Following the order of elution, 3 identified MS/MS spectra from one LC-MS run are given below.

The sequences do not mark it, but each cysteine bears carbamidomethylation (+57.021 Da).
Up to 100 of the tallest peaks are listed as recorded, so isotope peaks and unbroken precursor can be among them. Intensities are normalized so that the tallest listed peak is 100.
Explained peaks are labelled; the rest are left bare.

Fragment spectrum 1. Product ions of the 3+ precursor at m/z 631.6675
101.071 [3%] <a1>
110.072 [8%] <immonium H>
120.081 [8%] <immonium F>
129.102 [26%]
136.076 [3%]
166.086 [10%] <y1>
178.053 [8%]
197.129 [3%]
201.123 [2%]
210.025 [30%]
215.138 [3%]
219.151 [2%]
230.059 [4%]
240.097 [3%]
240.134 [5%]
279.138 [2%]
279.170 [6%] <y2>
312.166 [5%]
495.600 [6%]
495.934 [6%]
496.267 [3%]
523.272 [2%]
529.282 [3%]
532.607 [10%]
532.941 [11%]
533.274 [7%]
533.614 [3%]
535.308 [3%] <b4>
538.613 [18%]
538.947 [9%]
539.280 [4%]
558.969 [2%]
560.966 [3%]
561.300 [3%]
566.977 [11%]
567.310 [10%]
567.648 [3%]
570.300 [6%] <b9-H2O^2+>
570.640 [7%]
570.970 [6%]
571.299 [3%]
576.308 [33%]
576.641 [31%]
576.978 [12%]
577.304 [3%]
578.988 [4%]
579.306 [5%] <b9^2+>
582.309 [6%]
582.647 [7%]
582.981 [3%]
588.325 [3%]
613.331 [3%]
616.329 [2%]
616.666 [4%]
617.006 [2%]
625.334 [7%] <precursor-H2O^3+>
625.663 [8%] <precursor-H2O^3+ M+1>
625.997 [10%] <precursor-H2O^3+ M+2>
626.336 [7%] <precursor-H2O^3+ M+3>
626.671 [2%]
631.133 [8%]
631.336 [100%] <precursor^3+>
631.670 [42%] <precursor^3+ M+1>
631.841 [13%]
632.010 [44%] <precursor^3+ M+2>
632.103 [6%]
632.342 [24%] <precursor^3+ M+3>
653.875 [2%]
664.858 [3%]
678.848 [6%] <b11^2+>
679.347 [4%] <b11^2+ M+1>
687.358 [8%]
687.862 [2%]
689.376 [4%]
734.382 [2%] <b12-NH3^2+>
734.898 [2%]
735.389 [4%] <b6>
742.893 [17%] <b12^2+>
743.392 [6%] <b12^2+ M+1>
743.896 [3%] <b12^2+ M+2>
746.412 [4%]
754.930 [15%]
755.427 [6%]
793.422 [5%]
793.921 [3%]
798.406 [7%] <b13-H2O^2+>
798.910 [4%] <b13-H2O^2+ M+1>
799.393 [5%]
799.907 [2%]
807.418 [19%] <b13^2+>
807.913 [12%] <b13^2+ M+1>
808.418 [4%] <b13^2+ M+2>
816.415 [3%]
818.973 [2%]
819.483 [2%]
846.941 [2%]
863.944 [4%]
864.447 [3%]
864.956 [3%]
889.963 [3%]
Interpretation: QRLHAEHERQAKELF at M+1 (99%)
Calculated monoisotopic mass: 1890.9813 Da
Share of listed intensity explained: 46%
Bond coverage: 7 of 14
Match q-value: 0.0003

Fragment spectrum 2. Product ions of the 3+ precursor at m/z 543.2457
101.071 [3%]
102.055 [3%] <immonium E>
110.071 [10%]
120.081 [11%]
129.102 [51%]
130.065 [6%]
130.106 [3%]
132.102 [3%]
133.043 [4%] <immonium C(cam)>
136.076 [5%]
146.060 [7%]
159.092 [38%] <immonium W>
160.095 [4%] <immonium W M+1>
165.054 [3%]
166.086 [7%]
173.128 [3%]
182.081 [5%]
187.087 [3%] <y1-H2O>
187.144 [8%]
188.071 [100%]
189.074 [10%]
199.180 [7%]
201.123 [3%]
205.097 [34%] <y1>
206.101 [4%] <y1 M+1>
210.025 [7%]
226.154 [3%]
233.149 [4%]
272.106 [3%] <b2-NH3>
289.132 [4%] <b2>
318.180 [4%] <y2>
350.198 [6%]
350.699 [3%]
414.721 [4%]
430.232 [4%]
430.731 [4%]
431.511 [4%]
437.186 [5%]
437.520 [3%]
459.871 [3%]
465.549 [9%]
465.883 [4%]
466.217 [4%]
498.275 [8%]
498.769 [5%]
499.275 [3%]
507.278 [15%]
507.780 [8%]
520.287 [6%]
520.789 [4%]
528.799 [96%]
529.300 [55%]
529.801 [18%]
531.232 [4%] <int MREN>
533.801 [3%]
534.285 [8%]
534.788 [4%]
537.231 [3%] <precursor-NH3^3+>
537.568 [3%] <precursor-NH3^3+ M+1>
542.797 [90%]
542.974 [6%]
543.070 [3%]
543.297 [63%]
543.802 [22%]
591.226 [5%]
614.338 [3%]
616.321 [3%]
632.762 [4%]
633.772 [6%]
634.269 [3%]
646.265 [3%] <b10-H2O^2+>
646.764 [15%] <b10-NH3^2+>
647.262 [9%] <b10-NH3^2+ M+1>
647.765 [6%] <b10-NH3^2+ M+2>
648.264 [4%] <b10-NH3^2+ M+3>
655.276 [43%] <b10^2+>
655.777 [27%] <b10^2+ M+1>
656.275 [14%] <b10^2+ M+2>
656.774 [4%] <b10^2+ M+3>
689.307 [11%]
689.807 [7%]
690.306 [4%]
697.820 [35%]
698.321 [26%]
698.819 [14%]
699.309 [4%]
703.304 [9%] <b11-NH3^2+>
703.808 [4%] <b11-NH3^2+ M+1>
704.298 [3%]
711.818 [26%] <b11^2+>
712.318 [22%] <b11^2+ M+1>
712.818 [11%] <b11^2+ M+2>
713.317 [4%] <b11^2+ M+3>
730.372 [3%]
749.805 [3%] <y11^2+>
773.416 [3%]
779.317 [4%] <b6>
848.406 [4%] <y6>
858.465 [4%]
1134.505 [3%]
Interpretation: KCSKCDMRENLW at M+1 (99%)
Calculated monoisotopic mass: 1625.7113 Da
Share of listed intensity explained: 27%
Bond coverage: 5 of 11
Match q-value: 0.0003

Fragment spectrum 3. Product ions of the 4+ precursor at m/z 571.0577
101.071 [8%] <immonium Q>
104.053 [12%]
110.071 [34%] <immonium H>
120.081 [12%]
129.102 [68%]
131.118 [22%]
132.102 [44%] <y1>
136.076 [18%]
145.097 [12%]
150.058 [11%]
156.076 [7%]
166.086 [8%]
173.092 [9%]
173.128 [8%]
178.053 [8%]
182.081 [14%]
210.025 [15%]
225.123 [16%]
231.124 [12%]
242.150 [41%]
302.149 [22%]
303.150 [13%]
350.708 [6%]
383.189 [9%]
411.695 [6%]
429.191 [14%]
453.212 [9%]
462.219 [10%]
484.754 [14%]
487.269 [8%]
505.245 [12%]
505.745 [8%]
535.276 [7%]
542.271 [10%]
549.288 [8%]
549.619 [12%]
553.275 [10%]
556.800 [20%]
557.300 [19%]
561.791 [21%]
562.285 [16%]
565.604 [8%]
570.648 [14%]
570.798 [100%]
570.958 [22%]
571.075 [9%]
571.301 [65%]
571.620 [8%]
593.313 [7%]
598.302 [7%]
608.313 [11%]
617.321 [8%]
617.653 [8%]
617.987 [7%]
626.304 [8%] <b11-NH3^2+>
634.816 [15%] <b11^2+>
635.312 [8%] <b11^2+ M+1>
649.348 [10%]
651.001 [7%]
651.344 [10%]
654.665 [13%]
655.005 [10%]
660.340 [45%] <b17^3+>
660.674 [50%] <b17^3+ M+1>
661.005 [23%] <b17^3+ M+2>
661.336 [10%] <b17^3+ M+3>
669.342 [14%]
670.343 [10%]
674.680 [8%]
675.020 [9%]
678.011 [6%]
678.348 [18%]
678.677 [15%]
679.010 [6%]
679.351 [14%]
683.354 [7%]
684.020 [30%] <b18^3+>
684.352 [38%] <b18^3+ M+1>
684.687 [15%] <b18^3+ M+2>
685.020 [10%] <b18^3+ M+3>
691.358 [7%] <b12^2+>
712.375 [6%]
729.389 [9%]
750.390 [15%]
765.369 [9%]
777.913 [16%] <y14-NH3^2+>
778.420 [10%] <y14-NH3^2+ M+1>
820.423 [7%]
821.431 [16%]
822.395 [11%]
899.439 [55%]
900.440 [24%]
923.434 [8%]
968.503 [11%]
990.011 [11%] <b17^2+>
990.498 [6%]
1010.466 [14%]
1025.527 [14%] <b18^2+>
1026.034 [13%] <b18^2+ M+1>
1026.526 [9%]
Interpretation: SNHKELKTDNTLNQRAQAVL at M+1 (90%)
Calculated monoisotopic mass: 2279.1982 Da
Share of listed intensity explained: 26%
Bond coverage: 5 of 19
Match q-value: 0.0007

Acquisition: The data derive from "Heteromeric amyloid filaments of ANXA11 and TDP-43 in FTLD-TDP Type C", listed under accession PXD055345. The sample originates from Homo sapiens. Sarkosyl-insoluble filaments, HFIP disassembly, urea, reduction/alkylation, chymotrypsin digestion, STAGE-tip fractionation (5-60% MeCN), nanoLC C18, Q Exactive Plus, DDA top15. The peptides come from proteins digested with chymotrypsin. Instrument and fragmentation method: Q Exactive Plus, HCD.